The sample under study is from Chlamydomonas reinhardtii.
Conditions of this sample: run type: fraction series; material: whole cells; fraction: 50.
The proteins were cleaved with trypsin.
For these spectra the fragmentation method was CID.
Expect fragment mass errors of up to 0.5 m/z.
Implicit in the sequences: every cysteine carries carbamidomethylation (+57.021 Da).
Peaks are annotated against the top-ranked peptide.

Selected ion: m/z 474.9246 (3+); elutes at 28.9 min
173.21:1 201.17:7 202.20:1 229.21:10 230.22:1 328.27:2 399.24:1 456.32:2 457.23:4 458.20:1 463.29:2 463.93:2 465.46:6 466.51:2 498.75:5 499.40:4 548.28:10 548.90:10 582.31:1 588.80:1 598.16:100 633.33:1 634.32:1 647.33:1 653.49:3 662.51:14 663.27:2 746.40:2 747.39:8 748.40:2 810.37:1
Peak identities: 463.29 y8++; 498.75 y9++; 548.28 y10++; 598.16 y11++; 662.51 y12++; 229.21 b2; 328.27 b3; 653.49 y12-H2O++; 201.17 a2
Candidate sequences:
#1 VEVVAGLHEVQDK: strong, 90%
Modifications: none; Formula: C62H103N17O21; Error: +0.4 ppm; Intensity explained: 72%; Bond coverage: 5 of 12; Observed mass: 1421.752 Da